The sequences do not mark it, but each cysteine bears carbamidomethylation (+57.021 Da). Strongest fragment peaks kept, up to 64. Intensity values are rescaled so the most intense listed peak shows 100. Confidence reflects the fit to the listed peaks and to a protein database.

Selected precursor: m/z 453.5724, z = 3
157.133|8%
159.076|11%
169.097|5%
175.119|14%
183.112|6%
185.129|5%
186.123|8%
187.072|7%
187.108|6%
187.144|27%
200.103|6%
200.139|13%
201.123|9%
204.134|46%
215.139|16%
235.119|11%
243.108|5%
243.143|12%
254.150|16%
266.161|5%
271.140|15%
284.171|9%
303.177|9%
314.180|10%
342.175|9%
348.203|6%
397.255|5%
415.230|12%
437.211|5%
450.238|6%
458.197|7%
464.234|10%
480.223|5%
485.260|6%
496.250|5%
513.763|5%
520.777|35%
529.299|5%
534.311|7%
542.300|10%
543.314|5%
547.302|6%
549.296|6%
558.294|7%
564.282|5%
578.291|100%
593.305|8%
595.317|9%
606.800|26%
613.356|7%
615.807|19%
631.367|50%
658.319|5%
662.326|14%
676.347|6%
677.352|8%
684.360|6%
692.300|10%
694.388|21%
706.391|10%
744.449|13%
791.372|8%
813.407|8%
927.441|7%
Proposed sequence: DARDAIREIDGK - firm, 99%
Modifications: none; Molecular formula: C55H95N19O21; Monoisotopic mass: 1357.6950 Da; Precursor error: +0.3 ppm; Bond coverage: 7 of 11; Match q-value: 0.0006; Order not shown by the fragments: R3-D4, A5-E8
Explained peaks:
  578.291 b10++
  204.134 y2
  520.777 b9++
  606.800 b11++
  415.230 y11+++
  159.076 a2
  464.234 b8++
  186.123 y2-H2O
  187.072 b2
  458.197 b4
  187.108 y2-NH3

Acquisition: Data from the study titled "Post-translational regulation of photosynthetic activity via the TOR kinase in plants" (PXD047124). Sample: Nicotiana benthamiana. Agroinfiltrated leaves; biotin-labelled proteins enriched on streptavidin beads, or GFP-fusions immunoprecipitated with anti-GFP nanobody beads; on-bead or S-trap trypsin digestion; C18 nanoLC, Q Exactive Plus positive mode, top-10 DDA. Conditions of this sample: material: leaf; treatment: vehicle (DMSO). The protease here was trypsin. The peptide ions were fragmented by HCD.